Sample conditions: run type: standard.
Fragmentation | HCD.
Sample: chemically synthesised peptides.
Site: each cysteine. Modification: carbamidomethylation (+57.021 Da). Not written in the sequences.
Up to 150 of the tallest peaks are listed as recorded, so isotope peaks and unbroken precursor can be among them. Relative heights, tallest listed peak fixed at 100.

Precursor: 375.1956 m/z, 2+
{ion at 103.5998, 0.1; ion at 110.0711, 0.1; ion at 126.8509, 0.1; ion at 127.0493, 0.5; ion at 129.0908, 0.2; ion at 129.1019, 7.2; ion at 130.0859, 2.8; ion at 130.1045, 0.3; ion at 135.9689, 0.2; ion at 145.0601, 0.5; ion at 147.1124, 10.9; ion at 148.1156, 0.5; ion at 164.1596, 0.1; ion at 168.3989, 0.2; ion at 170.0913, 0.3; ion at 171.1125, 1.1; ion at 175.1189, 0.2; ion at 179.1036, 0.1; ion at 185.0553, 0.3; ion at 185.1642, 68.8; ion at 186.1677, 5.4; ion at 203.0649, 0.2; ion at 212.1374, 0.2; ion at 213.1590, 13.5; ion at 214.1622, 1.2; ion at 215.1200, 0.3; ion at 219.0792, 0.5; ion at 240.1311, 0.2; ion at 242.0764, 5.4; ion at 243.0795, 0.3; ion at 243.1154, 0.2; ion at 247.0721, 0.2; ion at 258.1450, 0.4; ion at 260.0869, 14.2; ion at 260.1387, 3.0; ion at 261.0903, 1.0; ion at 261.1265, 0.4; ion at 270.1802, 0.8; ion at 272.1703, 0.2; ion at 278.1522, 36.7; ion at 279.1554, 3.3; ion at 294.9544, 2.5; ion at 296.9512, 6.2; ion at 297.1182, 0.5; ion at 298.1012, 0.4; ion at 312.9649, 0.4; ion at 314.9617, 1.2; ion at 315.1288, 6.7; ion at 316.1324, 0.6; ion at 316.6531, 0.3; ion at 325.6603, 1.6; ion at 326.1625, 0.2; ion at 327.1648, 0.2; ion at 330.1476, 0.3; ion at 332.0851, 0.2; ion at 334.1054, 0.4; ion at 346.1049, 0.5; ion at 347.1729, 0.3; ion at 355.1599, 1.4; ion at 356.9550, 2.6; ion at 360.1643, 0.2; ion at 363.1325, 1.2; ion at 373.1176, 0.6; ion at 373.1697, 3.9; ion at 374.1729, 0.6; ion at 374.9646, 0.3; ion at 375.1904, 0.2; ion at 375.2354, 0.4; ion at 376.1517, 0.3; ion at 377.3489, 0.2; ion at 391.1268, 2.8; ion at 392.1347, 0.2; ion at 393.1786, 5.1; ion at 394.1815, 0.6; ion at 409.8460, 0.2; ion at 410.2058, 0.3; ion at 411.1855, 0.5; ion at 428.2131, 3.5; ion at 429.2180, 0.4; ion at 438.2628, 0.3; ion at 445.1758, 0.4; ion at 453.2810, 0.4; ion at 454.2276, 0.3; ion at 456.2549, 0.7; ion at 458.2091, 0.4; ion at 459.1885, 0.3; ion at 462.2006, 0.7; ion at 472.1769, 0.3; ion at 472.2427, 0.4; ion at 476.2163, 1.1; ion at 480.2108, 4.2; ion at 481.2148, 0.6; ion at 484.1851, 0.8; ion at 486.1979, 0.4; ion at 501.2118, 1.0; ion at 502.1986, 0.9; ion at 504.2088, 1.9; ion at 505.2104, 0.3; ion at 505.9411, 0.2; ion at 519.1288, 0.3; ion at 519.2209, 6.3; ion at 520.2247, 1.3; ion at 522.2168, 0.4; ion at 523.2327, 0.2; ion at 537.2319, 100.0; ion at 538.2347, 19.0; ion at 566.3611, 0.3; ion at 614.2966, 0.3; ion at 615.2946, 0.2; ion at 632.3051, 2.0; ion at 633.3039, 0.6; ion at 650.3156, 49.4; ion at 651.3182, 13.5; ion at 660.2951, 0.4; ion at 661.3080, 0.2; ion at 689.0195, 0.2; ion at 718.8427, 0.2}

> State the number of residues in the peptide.
The peptide has 7 residues.

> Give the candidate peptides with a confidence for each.
VLGSDMK - firm

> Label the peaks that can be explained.
internal-GS-H2O	127.0493
y1-H2O	129.1019
y1-NH3	130.0859
y1-H2O isotope	130.1045
internal-GS	145.0601
y1	147.1124
y1 isotope	148.1156
internal-LG	171.1125
internal-SD-H2O	185.0553
a2	185.1642
a2 isotope	186.1677
internal-SD	203.0649
b2	213.1590
b2 isotope	214.1622
internal-DM-CO	219.0792
internal-LGS-H2O	240.1311
internal-GSD-H2O	242.0764
internal-GSD-H2O isotope	243.0795
internal-DM	247.0721
internal-LGS	258.1450
internal-GSD	260.0869
internal-GSD isotope	261.0903
y2-NH3	261.1265
b3	270.1802
y2	278.1522
y2 isotope	279.1554
y6-H2O(2+)	316.6531
y6(2+)	325.6603
y6(2+) isotope	326.1625
internal-SDM	334.1054
internal-LGSD	373.1697
internal-LGSD isotope	374.1729
internal-GSDM	391.1268
y3	393.1786
y3 isotope	394.1815
b5-H2O	454.2276
y4-H2O	462.2006
b5	472.2427
y4	480.2108
y4 isotope	481.2148
y5-H2O	519.2209
y5-H2O isotope	520.2247
y5	537.2319
y5 isotope	538.2347
y6-H2O	632.3051
y6-H2O isotope	633.3039
y6	650.3156
y6 isotope	651.3182